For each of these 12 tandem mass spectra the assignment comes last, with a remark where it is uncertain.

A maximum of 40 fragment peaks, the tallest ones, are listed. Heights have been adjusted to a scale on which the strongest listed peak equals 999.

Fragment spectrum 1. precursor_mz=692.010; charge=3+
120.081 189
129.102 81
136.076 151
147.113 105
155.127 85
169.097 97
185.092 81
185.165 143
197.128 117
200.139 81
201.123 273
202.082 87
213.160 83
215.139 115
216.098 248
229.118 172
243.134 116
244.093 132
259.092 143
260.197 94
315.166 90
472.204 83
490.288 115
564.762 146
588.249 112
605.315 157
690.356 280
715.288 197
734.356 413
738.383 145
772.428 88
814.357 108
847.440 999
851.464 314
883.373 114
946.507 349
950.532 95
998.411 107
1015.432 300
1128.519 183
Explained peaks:
147.113,y1+
260.197,y2+
490.288,y4+
605.315,y5+
734.356,y6+
847.440,y7+
946.507,y8+
229.118,b2+
472.204,b4+
715.288,b6+
814.357,b7+
1015.432,b9+
1128.519,b10+
129.102,y1-H2O+
883.373,b8-H2O+
998.411,b9-NH3+
201.123,a2+
185.165,int(LV-CO)
202.082,int(SN)
213.160,int(LV)
215.139,int(IE-CO)
216.098,int(N[Deamidated]Q-CO)
243.134,int(IE)
244.093,int(N[Deamidated]Q)
315.166,int(SNL)
Sequence: VEN[Deamidated]QENVSNLVIEDTELK - weak or VENQ[Deamidated]ENVSNLVIEDTELK - weak or VENQEN[Deamidated]VSNLVIEDTELK - very weak

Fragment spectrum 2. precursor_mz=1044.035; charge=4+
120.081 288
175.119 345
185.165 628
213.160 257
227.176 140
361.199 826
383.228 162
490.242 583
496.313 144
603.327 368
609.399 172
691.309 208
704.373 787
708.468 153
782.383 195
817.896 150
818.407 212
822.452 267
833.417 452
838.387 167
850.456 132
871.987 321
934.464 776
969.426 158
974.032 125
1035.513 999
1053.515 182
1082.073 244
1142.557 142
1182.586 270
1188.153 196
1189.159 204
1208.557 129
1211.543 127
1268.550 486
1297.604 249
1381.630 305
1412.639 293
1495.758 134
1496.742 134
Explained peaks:
175.119,y1+
361.199,y2+
490.242,y3+
603.327,y4+
704.373,y5+
833.417,y6+
934.464,y7+
1035.513,y8+
1182.586,y9+
1297.604,y10+
1412.639,y11+
1208.557,y21++
213.160,b2+
708.468,b7+
1188.153,b22++
185.165,a2+
227.176,int(LL)
383.228,int(PTLA)
496.313,int(PTLAL)
609.399,int(PTLALL)
120.081,imm. F
Sequence: VIPTLALLKDGKTQDYVVGFTDLGNTDDFTTETLEWR picked at isotope +1 - strong

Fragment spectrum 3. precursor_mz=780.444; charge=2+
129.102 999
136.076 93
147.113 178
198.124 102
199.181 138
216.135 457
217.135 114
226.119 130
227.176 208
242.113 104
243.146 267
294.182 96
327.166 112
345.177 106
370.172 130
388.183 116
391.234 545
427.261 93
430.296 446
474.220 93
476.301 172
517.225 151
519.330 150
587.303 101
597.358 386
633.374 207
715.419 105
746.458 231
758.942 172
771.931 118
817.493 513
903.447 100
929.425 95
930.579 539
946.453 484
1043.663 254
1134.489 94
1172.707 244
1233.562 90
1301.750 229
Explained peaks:
147.113,y1+
294.182,y2+
391.234,y3+
519.330,y4+
633.374,y5+
746.458,y6+
817.493,y7+
930.579,y8+
1043.663,y9+
1172.707,y10+
1301.750,y11+
715.419,y12++
388.183,b3+
517.225,b4+
129.102,y1-H2O+
242.113,b2-NH3+
370.172,b3-H2O+
771.931,prec-NH3++
199.181,int(IL-CO)
227.176,int(IL)
243.146,int(NK)
Sequence: [Carbamyl]-SKEEILAINKPFK - very strong

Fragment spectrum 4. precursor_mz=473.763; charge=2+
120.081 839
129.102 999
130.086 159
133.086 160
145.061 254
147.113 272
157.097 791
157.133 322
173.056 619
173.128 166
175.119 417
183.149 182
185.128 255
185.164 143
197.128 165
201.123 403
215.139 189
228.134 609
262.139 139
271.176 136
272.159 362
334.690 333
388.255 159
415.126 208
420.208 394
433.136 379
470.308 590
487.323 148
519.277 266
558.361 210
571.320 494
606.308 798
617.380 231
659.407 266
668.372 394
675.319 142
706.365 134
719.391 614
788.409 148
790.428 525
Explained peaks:
147.113,y1+
262.139,y2+
420.208,y4+
519.277,y5+
606.308,y6+
719.391,y7+
790.428,y8+
157.097,b1+
228.134,b2+
130.086,y1-NH3+
129.102,a1+
272.159,int(ALS)
Sequence: [Carbamyl]-LALSVGTDK - very strong

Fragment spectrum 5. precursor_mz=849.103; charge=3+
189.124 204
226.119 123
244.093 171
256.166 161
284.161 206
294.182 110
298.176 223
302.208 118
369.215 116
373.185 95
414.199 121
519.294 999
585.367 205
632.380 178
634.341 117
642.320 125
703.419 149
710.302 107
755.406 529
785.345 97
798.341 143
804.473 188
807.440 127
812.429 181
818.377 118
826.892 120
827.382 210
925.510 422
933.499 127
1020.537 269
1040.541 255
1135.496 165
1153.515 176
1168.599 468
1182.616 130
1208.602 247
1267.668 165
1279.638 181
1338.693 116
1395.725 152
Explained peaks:
294.182,y2+
519.294,y5+
632.380,y6+
703.419,y7+
804.473,y8+
933.499,y9+
1020.537,y10+
1208.602,y12+
1279.638,y13+
226.119,int(PGA)
373.185,int(PGAF)
414.199,int(GLDQ)
Sequence: [Acetyl]-DVDRIIGLDQVAGMSETALPGAFK - strong

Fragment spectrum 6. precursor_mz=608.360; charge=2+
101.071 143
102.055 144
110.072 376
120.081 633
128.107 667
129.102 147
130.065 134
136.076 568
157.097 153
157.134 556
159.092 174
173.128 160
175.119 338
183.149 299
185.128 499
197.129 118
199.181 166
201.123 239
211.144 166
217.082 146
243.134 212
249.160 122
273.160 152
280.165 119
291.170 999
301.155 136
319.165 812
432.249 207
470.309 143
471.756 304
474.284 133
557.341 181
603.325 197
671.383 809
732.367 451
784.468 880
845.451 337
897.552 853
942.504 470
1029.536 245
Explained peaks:
175.119,y1+
470.309,y4+
557.341,y5+
671.383,y6+
784.468,y7+
897.552,y8+
319.165,b2+
432.249,b3+
301.155,b2-H2O+
128.107,a1+
291.170,a2+
197.129,int(PV)
136.076,imm. Y
Sequence: [Acetyl]-LYLINSPVVR - very strong

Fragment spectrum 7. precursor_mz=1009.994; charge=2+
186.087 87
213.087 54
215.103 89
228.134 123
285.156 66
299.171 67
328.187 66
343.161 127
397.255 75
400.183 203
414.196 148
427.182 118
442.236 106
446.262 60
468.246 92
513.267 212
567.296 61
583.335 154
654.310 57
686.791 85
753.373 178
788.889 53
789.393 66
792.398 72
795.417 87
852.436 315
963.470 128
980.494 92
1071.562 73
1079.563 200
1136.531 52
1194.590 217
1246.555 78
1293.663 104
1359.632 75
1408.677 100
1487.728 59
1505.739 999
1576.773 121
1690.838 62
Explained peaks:
397.255,y3+
583.335,y4+
795.417,y6+
852.436,y7+
980.494,y8+
1079.563,y9+
1194.590,y10+
1293.663,y11+
1408.677,y12+
1505.739,y13+
753.373,y13++
1576.773,y14+
788.889,y14++
215.103,b2+
328.187,b3+
513.267,b5+
963.470,y8-NH3+
1487.728,y13-H2O+
186.087,int(NA)
213.087,int(PD)
228.134,int(IN)
285.156,int(VQG)
299.171,int(INA)
343.161,int(DIN)
400.183,int(DVQG)
414.196,int(DINA)
427.182,int(PDVD)
654.310,int(PDVDVQ)
789.393,y14++ 13C
Sequence: VDINAPDVDVQGPDWHLK picked at isotope +1 - moderate or VDIN[Deamidated]APDVDVQGPDWHLK - very weak

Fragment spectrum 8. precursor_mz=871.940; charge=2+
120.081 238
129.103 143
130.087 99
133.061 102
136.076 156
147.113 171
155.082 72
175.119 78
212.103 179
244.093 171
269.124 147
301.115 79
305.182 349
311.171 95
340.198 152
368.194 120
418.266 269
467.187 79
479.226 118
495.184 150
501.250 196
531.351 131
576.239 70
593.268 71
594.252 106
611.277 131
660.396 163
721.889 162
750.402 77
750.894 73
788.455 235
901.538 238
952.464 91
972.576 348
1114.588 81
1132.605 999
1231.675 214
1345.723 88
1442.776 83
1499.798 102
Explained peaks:
147.113,y1+
305.182,y3+
418.266,y4+
531.351,y5+
660.396,y6+
788.455,y7+
901.538,y8+
972.576,y9+
1132.605,y10+
1231.675,y11+
1345.723,y12+
1442.776,y13+
721.889,y13++
1499.798,y14+
750.402,y14++
244.093,b2+
301.115,b3+
611.277,b6+
129.103,y1-H2O+
130.087,y1-NH3+
1114.588,y10-H2O+
495.184,b5-NH3+
593.268,b6-H2O+
594.252,b6-NH3+
155.082,int(GP)
212.103,int(PN)
269.124,int(GPN)
311.171,int(PNV)
368.194,int(GPNV)
Sequence: DQGPNVC[Carbamidomethyl]ALQQ[Deamidated]ILGTK - strong

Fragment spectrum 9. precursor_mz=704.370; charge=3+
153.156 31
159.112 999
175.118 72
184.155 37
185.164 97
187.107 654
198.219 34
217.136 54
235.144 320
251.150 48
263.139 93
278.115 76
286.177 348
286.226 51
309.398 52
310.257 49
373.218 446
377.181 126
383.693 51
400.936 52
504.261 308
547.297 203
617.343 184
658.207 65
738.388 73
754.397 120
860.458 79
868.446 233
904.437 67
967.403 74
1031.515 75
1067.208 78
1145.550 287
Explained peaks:
175.118,y1+
373.218,y3+
504.261,y4+
617.343,y5+
754.397,y6+
868.446,y7+
1031.515,y8+
1145.550,y9+
738.388,b12-H2O++
860.458,b14-H2O++
377.181,int(VYN)
Sequence: IKSFVKVYNYNHLMPTR picked at isotope +1 - moderate or IKSFVKVYN[Deamidated]YNHLMPTR - very weak

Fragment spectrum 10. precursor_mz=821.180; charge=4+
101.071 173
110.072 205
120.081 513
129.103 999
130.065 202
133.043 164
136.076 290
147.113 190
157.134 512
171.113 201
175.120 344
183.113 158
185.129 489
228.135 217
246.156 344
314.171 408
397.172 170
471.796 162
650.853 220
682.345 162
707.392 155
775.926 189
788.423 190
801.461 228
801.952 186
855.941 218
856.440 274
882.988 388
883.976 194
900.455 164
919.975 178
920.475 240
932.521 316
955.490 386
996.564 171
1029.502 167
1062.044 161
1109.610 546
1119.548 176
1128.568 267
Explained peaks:
175.120,y1+
246.156,y2+
650.853,y11++
707.392,y12++
775.926,y13++
855.941,y14++
919.975,y15++
955.490,y16++
1062.044,y18++
1119.548,y19++
185.129,b2+
314.171,b3+
157.134,a2+
171.113,int(VA)
228.135,int(QV)
101.071,imm. Q
110.072,imm. H
120.081,imm. F
133.043,imm. C(cam)
856.440,y14++ 13C
920.475,y15++ 13C
Sequence: ALEVFKQQVDNVAQC[Carbamidomethyl]HIQLAQSLREEAR picked at isotope +1 - strong

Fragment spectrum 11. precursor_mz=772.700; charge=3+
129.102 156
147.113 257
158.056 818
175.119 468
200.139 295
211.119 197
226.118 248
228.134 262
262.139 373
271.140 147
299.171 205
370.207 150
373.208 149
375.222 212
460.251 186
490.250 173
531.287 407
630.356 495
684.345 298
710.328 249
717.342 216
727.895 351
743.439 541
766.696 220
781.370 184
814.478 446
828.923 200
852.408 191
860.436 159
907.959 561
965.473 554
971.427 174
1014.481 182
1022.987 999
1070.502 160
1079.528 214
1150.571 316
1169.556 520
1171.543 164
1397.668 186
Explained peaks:
175.119,y1+
460.251,y4+
531.287,y5+
630.356,y6+
743.439,y7+
814.478,y8+
727.895,y13++
828.923,y15++
907.959,y17++
965.473,y18++
1022.987,y19++
1079.528,y20++
158.056,b1+
271.140,b2+
1014.481,y19-NH3++
766.696,prec-NH3+++
228.134,int(VAG)
Sequence: [Carbamyl]-NIDDGTSDRPYSHALVAGIDR picked at isotope +1 - strong

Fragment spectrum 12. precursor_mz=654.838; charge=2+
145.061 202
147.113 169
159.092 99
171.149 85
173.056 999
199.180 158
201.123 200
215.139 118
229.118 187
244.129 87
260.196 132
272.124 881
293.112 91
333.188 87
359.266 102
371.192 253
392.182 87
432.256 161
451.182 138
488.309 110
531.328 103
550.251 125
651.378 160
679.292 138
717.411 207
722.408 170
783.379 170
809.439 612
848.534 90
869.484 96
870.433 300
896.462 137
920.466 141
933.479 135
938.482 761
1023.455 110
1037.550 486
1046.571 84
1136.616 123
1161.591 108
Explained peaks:
147.113,y1+
260.196,y2+
359.266,y3+
488.309,y4+
722.408,y6+
809.439,y7+
938.482,y8+
1037.550,y9+
1136.616,y10+
173.056,b1+
272.124,b2+
371.192,b3+
920.466,y8-H2O+
145.061,a1+
244.129,a2+
201.123,int(VE-CO)
229.118,int(VE)
293.112,int(YE)
392.182,int(YEV)
451.182,int(ESAY)
Sequence: [Carbamyl]-Q[Deamidated]VVESAYEVIK - very strong

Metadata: Source species: Homo sapiens. The peptides come from proteins digested with trypsin. How were the ions fragmented? By HCD.